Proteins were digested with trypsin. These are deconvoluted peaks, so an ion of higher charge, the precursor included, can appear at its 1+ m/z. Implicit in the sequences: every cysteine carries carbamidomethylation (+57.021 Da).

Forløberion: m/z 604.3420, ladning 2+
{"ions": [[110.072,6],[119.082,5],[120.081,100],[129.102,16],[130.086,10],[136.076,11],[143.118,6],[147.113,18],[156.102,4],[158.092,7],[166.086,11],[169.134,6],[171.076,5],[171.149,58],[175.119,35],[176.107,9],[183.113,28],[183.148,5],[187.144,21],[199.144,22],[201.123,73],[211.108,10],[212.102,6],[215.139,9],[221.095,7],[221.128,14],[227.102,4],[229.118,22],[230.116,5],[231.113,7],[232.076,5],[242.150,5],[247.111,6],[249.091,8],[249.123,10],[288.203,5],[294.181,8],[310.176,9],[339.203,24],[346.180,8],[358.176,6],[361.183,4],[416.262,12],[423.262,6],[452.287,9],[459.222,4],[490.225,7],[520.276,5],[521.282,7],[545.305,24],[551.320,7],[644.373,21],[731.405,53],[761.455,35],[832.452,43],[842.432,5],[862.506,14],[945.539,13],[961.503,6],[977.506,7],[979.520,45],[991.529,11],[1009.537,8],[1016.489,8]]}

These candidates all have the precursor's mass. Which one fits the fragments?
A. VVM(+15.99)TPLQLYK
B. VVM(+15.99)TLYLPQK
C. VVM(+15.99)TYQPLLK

Option A.

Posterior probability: 0.99
Interpreted peaks: a2 at 171.149, y6 at 761.455, int(PLQ) at 339.203, b2 at 199.144, y1 at 147.113, y1-18 at 129.102, y7 at 862.506, y8-64 at 945.539, immonium Y at 136.076, y8-18 at 991.529, y1-17 at 130.086, y2 at 310.176, int(PLQL) at 452.287, b3 at 346.180, y8 at 1009.537, y4 at 551.320, y3 at 423.262